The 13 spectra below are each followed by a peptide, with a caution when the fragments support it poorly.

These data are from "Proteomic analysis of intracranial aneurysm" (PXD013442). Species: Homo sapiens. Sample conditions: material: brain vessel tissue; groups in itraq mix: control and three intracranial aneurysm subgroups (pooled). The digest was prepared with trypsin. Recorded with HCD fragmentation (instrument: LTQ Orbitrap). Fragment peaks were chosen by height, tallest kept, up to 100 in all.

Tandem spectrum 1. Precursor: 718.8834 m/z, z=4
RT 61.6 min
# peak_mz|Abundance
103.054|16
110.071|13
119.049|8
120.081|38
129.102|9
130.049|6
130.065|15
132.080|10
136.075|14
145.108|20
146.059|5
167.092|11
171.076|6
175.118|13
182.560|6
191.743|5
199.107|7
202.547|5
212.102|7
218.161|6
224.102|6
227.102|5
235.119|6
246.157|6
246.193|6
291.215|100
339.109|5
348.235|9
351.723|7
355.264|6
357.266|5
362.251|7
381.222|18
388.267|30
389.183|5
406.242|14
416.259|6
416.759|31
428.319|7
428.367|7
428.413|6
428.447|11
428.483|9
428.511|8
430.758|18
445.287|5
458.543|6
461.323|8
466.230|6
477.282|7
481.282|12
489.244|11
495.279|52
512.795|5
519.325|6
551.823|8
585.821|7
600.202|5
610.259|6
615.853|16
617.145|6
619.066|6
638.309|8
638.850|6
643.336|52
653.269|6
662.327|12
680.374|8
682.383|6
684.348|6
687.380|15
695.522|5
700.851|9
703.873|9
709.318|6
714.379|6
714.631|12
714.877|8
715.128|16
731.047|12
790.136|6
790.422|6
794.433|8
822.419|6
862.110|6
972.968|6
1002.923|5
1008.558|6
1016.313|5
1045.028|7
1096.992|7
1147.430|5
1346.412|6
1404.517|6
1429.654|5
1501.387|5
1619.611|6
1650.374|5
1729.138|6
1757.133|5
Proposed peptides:
  (itraq4)-TNEK(itraq4)VELQELN(deam)DRFANYIDK(itraq4) (0.98)
Formula: C118[13C]9H202N31[15N]3O41
Calculated mass: 2871.4980 Da
Protein: Vimentin (VIM, P08670)
Ion assignments: imm F 120.081, imm Y 136.075, intact tag 145.108, a1 218.161, b1 246.157, y1 291.215, b4²⁺ 381.222, y2 406.242, b5²⁺ 430.758, b3 489.244, b6²⁺ 495.279, y3 519.325, b7²⁺ 551.823, y8²⁺ 585.821, b8²⁺ 615.853, y9²⁺ 643.336, b9²⁺ 680.374, y4 682.383, y10²⁺ 700.851, precursor-H2O⁴⁺ 714.379, precursor-NH3⁴⁺ 714.631, precursor-NH3⁴⁺ isotope 714.877, precursor-NH3⁴⁺ 2nd isotope 715.128, b16³⁺ 731.047, b11²⁺ 794.433

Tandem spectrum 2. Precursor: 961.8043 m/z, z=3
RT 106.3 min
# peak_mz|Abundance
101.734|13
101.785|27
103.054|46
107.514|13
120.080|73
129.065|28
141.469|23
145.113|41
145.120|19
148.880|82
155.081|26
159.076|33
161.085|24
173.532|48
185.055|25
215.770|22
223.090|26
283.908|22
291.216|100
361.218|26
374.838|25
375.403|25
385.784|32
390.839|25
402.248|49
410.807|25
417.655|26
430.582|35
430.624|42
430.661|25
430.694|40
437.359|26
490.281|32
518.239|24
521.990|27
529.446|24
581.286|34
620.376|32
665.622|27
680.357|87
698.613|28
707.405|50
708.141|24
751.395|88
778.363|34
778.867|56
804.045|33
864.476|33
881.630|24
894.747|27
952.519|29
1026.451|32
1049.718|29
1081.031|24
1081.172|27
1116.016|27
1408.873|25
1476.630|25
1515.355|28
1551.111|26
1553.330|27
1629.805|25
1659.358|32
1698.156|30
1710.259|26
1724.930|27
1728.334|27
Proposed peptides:
  (itraq4)-LC(cam)YVALDFEQEM(ox)ATVASSSSLEK(itraq4) with an M+1 precursor (0.85)
Formula: C119[13C]6H200N28[15N]2O43S2
Calculated mass: 2881.3969 Da
Protein: POTE ankyrin domain family member F (POTEF, A5A3E0)
Ion assignments: imm F 120.080, y1 291.216, y2-H2O 402.248, b3 581.286, y4 620.376, b4 680.357, y5 707.405, b5 751.395, b6 864.476, y8 952.519

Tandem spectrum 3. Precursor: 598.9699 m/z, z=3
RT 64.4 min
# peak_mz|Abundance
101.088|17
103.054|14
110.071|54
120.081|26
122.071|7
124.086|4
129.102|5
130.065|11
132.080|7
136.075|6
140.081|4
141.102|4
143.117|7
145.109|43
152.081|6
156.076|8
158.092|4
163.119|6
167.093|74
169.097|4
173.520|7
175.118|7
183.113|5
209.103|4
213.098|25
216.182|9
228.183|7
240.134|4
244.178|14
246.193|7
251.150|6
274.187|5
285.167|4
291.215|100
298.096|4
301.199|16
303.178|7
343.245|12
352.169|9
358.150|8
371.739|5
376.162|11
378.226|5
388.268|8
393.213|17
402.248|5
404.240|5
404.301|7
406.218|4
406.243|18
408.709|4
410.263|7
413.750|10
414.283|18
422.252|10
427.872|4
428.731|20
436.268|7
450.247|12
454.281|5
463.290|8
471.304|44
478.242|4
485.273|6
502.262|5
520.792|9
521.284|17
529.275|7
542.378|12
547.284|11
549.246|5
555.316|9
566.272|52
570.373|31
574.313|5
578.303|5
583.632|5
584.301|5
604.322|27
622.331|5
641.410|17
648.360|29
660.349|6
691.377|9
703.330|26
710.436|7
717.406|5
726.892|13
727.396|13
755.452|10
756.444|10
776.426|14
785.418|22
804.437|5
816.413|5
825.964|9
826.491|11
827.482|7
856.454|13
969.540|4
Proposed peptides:
  (itraq4)-GTFAQ(deam)LSELHC(cam)DK(itraq4) (0.55)
  (itraq4)-GTFAQLSELHC(cam)DK(itraq4) with an M+1 precursor (0.35)
A deamidated peptide is hard to tell from a heavier isotope of the unmodified one.
Ion assignments for the first candidate: imm H 110.071, imm F 120.081, intact tag 145.109, y1-NH3 274.187, b2-H2O 285.167, y1 291.215, b2 303.178, y4²⁺ 352.169, y2 406.243, y5²⁺ 408.709, a3 422.252, b3 450.247, b4 521.284, y3-NH3 549.246, y3 566.272, y4 703.330, y5 816.413

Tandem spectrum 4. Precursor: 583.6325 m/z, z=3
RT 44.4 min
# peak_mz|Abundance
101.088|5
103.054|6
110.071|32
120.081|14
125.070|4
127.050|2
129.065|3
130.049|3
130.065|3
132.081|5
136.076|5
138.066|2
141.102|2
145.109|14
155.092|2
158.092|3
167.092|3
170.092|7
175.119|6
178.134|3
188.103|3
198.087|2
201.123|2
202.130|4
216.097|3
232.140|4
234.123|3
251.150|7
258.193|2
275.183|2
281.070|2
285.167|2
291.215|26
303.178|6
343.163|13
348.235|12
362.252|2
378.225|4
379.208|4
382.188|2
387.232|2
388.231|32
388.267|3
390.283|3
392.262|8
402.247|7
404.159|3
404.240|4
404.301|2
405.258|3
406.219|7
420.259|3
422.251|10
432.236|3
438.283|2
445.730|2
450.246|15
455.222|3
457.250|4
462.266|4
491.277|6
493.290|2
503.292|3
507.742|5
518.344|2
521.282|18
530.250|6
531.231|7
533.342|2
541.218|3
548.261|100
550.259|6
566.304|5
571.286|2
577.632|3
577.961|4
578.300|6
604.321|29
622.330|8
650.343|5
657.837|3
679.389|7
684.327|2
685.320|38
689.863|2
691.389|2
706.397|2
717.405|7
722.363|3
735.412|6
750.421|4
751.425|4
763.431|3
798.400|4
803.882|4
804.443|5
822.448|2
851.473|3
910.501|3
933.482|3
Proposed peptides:
  (itraq4)-GTFATLSELHC(cam)D(-h2o)K(itraq4) (0.90)
Formula: C71[13C]6H121N19[15N]2O23S
Calculated mass: 1747.8807 Da
Protein: Hemoglobin subunit beta (HBB, P68871)
Ion assignments: imm H 110.071, imm F 120.081, intact tag 145.109, int LS 201.123, b1 202.130, int LH 251.150, a2 275.183, b2-H2O 285.167, y1 291.215, b2 303.178, y4²⁺ 343.163, y2 388.231, a3 422.251, b3-H2O 432.236, b3 450.246, y6-H2O²⁺ 455.222, a4 493.290, y7²⁺ 507.742, b4 521.282, y3-H2O 530.250, y3-NH3 531.231, y3 548.261, precursor-H2O³⁺ 577.632, precursor-NH3³⁺ 577.961, precursor-NH3³⁺ isotope 578.300, b5-H2O 604.321, b5 622.330, y4 685.320, b6-H2O 717.405, b6 735.412, y5 798.400, b7-H2O 804.443, b7 822.448, b8-H2O 933.482

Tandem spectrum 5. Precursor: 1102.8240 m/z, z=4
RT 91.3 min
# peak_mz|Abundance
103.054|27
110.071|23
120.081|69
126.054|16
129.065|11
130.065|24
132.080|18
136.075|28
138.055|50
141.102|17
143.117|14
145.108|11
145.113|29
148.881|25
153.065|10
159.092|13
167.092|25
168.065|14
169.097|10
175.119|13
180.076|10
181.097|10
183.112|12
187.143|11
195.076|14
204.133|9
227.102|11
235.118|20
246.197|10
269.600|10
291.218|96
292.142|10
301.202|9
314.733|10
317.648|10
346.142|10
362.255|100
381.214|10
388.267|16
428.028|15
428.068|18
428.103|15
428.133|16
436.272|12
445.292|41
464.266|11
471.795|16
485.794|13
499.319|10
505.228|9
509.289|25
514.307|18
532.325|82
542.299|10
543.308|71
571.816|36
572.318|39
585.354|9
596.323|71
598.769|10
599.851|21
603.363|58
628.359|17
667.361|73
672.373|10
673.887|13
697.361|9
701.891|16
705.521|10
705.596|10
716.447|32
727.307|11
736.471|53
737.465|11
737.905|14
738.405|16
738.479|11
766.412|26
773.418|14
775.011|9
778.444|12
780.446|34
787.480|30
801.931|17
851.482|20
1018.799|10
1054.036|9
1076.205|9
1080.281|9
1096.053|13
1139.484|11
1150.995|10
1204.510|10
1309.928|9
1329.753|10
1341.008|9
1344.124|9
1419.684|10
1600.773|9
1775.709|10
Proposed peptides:
  (itraq4)-YGVK(itraq4)PH(cam)DIFEANDLFENTNHTQVQSTLLALASM(ox)AK(itraq4) (0.30)
Ion assignments: imm H 110.071, imm F 120.081, imm Y 136.075, y1 291.218, y2 362.255, a3 436.272, y3-CH4SO 445.292, b3 464.266, y3 509.289, b6²⁺ 514.307, y4-CH4SO 532.325, b7²⁺ 571.816, b7²⁺ isotope 572.318, y4 596.323, y5-CH4SO 603.363, b8²⁺ 628.359, y5 667.361, b9²⁺ 701.891, y6-CH4SO 716.447, b4 736.471, b10²⁺ 766.412, y6 780.446, y7-CH4SO 787.480, b11²⁺ 801.931, y7 851.482

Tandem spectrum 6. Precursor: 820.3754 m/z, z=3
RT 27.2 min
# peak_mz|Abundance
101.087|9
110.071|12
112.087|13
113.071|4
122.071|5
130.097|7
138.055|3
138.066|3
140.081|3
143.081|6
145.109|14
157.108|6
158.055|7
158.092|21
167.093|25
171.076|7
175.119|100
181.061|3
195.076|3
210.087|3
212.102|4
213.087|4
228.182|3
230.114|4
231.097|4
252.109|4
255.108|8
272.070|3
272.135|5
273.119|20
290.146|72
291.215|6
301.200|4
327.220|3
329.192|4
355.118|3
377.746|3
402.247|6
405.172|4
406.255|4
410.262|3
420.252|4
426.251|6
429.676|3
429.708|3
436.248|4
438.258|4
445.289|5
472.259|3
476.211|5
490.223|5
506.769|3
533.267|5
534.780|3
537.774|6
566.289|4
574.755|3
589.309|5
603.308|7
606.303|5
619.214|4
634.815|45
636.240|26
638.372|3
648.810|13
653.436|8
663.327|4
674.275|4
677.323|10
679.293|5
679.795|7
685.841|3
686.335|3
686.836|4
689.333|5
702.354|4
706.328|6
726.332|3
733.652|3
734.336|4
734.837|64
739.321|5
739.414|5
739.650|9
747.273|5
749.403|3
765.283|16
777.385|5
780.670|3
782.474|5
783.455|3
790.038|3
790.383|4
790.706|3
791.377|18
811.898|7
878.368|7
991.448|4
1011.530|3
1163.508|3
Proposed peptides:
  (itraq4)-VHK(itraq4)EC(cam)C(cam)H(cam)GDLLEC(cam)ADDR (0.65)
Ion assignments: imm H 110.071, imm R-NH3 112.087, intact tag 145.109, y1-H2O 157.108, y1-NH3 158.092, y1 175.119, int H(cam)G 252.109, y2-H2O 272.135, y2-NH3 273.119, y2 290.146, b3²⁺ 327.220, int C(cam)H(cam) 355.118, int K(itraq4)E 402.247, y3 405.172, int HK(itraq4) 410.262, y4 476.211, y5-NH3 619.214, y5 636.240, b7²⁺ 648.810, b3 653.436, b8²⁺ 677.323, y11²⁺ 679.293, y11²⁺ isotope 679.795, b9²⁺ 734.837, y16³⁺ 739.321, y16³⁺ isotope 739.650, y6-H2O 747.273, y6 765.283, b4 782.474, b10²⁺ 791.377, y7 878.368, y8 991.448, y10 1163.508

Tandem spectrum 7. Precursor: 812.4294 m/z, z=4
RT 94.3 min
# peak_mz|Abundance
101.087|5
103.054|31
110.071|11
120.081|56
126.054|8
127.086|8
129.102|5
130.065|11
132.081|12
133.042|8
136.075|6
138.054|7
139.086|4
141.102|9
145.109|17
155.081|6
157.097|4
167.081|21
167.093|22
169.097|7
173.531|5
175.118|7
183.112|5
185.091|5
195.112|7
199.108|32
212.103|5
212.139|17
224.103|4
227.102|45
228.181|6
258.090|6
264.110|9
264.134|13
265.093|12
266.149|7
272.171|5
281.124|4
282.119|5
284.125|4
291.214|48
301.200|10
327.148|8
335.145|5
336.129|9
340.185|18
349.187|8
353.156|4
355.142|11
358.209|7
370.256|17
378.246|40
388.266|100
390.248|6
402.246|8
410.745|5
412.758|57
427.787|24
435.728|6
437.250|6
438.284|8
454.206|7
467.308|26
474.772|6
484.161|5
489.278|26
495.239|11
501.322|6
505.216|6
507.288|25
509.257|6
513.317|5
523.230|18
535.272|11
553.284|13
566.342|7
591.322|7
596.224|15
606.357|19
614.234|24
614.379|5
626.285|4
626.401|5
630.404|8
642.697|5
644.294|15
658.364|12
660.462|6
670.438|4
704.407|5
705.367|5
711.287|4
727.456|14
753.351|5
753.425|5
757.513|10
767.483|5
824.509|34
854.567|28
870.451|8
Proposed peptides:
  (itraq4)-THTC(cam)PPC(cam)PAPELLGGPSVFLFPPK(glut)PK(itraq4) (0.40)
Ion assignments: imm H 110.071, imm F 120.081, imm C(cam) 133.042, intact tag 145.109, int GGP 212.103, int PAP 266.149, y1 291.214, int C(cam)PP 355.142, y2-H2O 370.256, y2 388.266, y5²⁺ 412.758, b4-H2O 626.285, y3 630.404, b4 644.294, y4 727.456, b12²⁺ 753.351, y5 824.509

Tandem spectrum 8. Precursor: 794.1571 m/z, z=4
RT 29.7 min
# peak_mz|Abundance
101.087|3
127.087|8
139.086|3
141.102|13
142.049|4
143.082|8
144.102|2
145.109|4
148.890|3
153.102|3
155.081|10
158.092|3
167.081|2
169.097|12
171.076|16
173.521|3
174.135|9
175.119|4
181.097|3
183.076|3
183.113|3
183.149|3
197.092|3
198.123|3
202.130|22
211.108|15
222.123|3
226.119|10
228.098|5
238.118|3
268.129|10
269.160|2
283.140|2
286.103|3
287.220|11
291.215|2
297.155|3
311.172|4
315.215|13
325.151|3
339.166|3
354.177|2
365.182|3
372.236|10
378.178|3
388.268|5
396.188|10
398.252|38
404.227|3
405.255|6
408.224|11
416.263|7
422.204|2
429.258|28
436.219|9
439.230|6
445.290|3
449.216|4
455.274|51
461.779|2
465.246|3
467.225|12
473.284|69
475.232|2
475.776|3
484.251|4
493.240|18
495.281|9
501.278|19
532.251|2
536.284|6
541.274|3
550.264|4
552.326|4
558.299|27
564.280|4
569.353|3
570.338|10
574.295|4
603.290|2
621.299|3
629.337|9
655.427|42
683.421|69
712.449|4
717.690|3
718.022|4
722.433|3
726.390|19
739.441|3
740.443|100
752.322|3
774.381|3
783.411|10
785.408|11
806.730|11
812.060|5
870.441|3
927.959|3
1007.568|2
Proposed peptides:
  (itraq4)-GLTGPIGPP(ox)GP(ox)AGAP(ox)GDK(itraq4)GESGPSGPAGPTGAR (0.65)
Ion assignments: int GP-CO 127.087, int PA-CO 141.102, int P(ox)G-CO 143.082, intact tag 145.109, int GP 155.081, y1-NH3 158.092, int PA 169.097, int P(ox)G 171.076, a1 174.135, y1 175.119, int PP(ox)-CO 183.113, b1 202.130, int PP(ox) 211.108, int GPA 226.119, int GPP(ox) 268.129, int GPAG 283.140, int P(ox)GD 286.103, a2 287.220, b2 315.215, int GPP(ox)G 325.151, int PSGP 339.166, a3 388.268, b3-H2O 398.252, y4 404.227, b3 416.263, a4 445.290, b4-H2O 455.274, int PSGPAG 467.225, b4 473.284, y11²⁺ 484.251, y5 501.278, y6-NH3 541.274, b5-H2O 552.326, y6 558.299, b5 570.338, int DK(itraq4)GE 574.295, y7 629.337, a6 655.427, b6 683.421, a7 712.449, b7-H2O 722.433, y8 726.390, b7 740.443, y9 783.411, y16²⁺ 785.408, y26³⁺ 812.060, y10 870.441, y19²⁺ 927.959, b10 1007.568

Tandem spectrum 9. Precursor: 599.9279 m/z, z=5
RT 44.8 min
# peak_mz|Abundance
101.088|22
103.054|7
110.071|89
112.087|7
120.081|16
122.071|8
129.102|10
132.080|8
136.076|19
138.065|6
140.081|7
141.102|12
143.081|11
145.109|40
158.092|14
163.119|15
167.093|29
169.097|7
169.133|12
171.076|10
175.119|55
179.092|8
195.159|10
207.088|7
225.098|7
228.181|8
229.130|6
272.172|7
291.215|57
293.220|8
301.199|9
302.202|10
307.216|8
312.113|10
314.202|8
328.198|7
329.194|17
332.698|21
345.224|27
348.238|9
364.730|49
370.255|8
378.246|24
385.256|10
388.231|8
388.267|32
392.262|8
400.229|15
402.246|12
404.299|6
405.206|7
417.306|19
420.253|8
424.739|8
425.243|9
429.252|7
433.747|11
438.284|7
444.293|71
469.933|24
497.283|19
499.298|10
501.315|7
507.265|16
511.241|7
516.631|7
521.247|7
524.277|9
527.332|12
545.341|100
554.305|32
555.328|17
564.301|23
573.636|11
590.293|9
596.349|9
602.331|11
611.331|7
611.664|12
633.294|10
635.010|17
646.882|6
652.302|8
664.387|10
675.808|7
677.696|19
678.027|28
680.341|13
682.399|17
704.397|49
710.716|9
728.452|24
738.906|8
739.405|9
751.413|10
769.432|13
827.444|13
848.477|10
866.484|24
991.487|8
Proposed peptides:
  (itraq4)-K(itraq4)PVDEYK(itraq4)DC(pam)HLAQVPSHTVVAR (0.70)
Ion assignments: imm H 110.071, imm R-NH3 112.087, imm Y 136.076, intact tag 145.109, y1-NH3 158.092, y1 175.119, int SH-H2O 207.088, int SH 225.098, y2-NH3 229.130, b3²⁺ 307.216, int C(pam)H 312.113, y3-NH3 328.198, y6-H2O²⁺ 332.698, y3 345.224, b4²⁺ 364.730, int K(itraq4)D 388.231, b1 417.306, y8-H2O²⁺ 424.739, y8-H2O²⁺ isotope 425.243, b5²⁺ 429.252, y8²⁺ 433.747, y4 444.293, b8³⁺ 469.933, y5-H2O 527.332, y5 545.341, b10³⁺ 573.636, b11³⁺ 611.331, b11³⁺ isotope 611.664, b12³⁺ 635.010, b7²⁺ 646.882, y6-H2O 664.387, b13³⁺ 677.696, b13³⁺ isotope 678.027, int DEYK(itraq4) 680.341, y6 682.399, b8²⁺ 704.397, b14³⁺ 710.716, b4 728.452, y7 769.432, y8-H2O 848.477, y8 866.484

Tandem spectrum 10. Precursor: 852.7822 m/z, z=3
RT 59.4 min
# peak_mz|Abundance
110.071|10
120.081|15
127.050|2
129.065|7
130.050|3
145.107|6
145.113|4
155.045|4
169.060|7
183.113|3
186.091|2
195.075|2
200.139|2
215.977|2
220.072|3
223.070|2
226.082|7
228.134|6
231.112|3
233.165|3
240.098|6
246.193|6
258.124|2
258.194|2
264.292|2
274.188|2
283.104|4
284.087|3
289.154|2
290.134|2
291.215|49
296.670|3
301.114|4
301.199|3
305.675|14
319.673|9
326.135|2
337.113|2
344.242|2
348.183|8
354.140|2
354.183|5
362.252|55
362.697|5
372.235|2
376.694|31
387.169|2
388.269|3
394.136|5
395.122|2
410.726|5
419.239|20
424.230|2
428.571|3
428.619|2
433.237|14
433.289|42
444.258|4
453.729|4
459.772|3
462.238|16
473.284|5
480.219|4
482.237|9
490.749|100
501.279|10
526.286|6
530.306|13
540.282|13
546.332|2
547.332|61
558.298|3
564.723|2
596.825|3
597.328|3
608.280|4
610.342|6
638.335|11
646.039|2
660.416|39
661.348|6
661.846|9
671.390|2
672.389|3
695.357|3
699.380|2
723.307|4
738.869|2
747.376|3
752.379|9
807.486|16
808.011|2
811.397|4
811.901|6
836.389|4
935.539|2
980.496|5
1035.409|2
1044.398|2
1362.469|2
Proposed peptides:
  (itraq4)-LGEH(cam)NIDVLEGNEQFINAAK(itraq4) (0.45)
  (itraq4)-LGE(cam)HNIDVLEGNEQFINAAK(itraq4) (0.25)
Localization is not certain.
Ion assignments for the first candidate: imm H 110.071, imm F 120.081, int NI-CO 200.139, int NI 228.134, b1 258.194, y1-NH3 274.188, int EGN-H2O 283.104, y1 291.215, int EGN 301.114, b4²⁺ 319.673, y2-H2O 344.242, y2 362.252, b5²⁺ 376.694, b6-H2O²⁺ 424.230, b6²⁺ 433.237, y3 433.289, b3 444.258, b7-NH3²⁺ 482.237, b7²⁺ 490.749, y4-NH3 530.306, b8²⁺ 540.282, y4 547.332, b9²⁺ 596.825, b9²⁺ isotope 597.328, a4 610.342, b4 638.335, y5 660.416, b10²⁺ 661.348, b10²⁺ isotope 661.846, b5 752.379, y6 807.486, b13²⁺ 811.397, b13²⁺ isotope 811.901, y7 935.539, b7 980.496

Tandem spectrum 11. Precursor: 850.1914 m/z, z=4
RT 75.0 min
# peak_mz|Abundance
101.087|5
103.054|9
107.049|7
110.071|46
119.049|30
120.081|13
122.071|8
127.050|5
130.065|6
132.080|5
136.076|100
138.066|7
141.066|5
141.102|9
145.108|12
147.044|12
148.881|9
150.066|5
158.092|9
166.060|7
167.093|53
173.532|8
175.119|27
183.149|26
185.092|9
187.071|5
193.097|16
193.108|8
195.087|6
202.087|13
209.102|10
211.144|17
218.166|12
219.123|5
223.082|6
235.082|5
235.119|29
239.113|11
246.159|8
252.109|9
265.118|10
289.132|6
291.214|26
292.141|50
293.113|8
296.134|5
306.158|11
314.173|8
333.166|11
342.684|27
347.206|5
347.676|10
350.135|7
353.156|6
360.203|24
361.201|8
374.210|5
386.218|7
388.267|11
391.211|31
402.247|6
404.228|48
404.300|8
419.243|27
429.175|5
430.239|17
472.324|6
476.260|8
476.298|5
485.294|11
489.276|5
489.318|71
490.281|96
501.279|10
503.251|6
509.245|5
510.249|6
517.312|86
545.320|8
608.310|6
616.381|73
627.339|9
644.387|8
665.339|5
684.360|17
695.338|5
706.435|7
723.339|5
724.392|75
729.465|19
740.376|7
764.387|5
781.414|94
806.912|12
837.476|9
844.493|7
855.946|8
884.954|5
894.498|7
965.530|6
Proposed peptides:
  (itraq4)-TTGIVLDSGDGVTHNVPIYEGYALPH(cam)AIMR (0.75)
Ion assignments: imm H 110.071, imm Y 136.076, intact tag 145.108, y1-NH3 158.092, y1 175.119, int PI-CO 183.149, int EG 187.071, int PI 211.144, a1 218.166, int TH 239.113, b1 246.159, int HN 252.109, int YE-CO 265.118, y2-NH3 289.132, int PH(cam) 292.141, int YE 293.113, y2 306.158, y5²⁺ 342.684, b2 347.206, int YEG 350.135, int THN 353.156, int PIY 374.210, b3-H2O 386.218, y6²⁺ 391.211, b3 404.228, y3 419.243, int ALPH(cam) 476.260, a4 489.318, y4 490.281, int PIYE 503.251, int H(cam)AIM 510.249, b4 517.312, b5 616.381, y5 684.360, int PIYEGY 723.339, b6 729.465, b14-H2O²⁺ 740.376, y6-NH3 764.387, y6 781.414, b7 844.493, b16²⁺ 855.946, y15-H2O²⁺ 884.954, y7 894.498, y8 965.530

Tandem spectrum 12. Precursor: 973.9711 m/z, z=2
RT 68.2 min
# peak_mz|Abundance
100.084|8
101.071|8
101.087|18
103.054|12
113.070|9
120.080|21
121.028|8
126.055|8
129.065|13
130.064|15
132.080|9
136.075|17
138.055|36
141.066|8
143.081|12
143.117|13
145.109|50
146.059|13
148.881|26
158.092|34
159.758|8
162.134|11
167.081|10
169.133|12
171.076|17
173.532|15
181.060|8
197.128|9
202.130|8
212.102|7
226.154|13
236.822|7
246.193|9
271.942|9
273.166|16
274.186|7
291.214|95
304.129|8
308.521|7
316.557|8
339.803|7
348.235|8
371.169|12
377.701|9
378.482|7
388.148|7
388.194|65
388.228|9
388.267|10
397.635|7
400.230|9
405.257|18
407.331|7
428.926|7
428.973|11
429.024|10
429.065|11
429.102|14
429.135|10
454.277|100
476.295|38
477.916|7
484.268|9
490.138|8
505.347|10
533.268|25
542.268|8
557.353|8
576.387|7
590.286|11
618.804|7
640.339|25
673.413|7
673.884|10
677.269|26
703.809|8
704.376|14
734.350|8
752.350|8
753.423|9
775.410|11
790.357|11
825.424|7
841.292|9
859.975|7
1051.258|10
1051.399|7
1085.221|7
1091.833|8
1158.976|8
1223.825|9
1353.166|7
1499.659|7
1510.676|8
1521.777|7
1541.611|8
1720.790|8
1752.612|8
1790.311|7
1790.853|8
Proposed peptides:
  (itraq4)-QN(deam)C(cam)ELFEQLGEYK(itraq4) (0.98)
Formula: C80[13C]6H131N19[15N]2O28S
Calculated mass: 1945.9335 Da
Protein: Albumin (ALB, P02768)
Ion assignments: imm Q 101.071, imm F 120.080, imm Y 136.075, intact tag 145.109, b1 273.166, y1-NH3 274.186, y1 291.214, b2-NH3 371.169, b2 388.194, y2 454.277, y4 640.339, b4 677.269, y5 753.423, b5 790.357

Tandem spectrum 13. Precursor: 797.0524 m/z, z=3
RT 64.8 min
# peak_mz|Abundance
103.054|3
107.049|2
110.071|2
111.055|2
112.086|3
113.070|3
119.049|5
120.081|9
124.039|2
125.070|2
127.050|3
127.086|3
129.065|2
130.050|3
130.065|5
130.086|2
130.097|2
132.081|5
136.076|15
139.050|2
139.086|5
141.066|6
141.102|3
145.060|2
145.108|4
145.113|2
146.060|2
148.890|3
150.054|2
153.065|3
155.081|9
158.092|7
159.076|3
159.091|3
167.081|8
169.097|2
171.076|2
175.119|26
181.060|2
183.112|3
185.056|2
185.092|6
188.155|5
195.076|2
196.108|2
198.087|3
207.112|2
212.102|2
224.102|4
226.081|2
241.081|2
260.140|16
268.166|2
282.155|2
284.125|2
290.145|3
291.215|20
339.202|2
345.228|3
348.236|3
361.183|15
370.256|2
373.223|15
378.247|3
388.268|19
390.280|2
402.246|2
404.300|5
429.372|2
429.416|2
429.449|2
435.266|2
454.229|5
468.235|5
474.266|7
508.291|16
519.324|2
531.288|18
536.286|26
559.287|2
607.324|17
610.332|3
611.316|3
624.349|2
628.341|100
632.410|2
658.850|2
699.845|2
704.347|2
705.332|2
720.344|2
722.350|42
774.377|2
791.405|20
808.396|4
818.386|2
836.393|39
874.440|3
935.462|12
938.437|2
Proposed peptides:
  (itraq4)-DLYAN(deam)NVLSGGTTM(ox)YPGIADR (0.98)
Formula: C100[13C]3H161N26[15N]O36S
Calculated mass: 2388.1389 Da
Ion assignments: imm R-NH3 112.086, int SG-H2O 127.050, int PG-CO 127.086, imm Y 136.076, int GT-H2O 141.066, int SG 145.060, intact tag 145.108, int PG 155.081, y1-NH3 158.092, int GT 159.076, y1 175.119, b1 260.140, int PGI 268.166, y2 290.145, int PGIA 339.202, a2 345.228, y3 361.183, b2 373.223, int PGIAD 454.229, y4 474.266, a3 508.291, y5 531.288, b3 536.286, b4 607.324, y6-H2O 610.332, y6-NH3 611.316, y6 628.341, b5-H2O 704.347, b5-NH3 705.332, b5 722.350, y7-NH3 774.377, y7 791.405, a6 808.396, b6-H2O 818.386, b6 836.393, y8-CH4SO 874.440, b7 935.462, y8 938.437